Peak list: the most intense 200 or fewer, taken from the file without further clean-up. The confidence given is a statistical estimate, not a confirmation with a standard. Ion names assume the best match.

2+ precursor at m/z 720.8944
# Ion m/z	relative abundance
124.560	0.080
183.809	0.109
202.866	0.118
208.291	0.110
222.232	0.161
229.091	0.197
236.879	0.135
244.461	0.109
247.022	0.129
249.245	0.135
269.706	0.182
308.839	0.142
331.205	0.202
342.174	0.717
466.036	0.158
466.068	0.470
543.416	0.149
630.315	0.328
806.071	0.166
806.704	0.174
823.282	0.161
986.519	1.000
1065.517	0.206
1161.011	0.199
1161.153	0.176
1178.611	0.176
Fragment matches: 331.205 y3 +VGR, 630.315 y6 +PSD, 986.519 y10, 229.091 b2 +NN, 342.174 b3 +L
Putative IDs:
1) NNLISGVIPSDVGR, probability 90%
PTMs: none
Mass error: +0.7 ppm
Observed mass: 1439.774 Da
Residues the ladder does not order: S5-I8, P9-D11, V12-R14

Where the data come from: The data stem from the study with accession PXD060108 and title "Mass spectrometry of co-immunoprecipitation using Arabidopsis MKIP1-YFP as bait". The sample comes from Arabidopsis thaliana. The sample: strain: Col-0; extract: anti-YFP co-immunoprecipitate. Protease used: trypsin. For these measurements the instrument was Q Exactive. These are deconvoluted peaks, so an ion of higher charge, the precursor included, can appear at its 1+ m/z.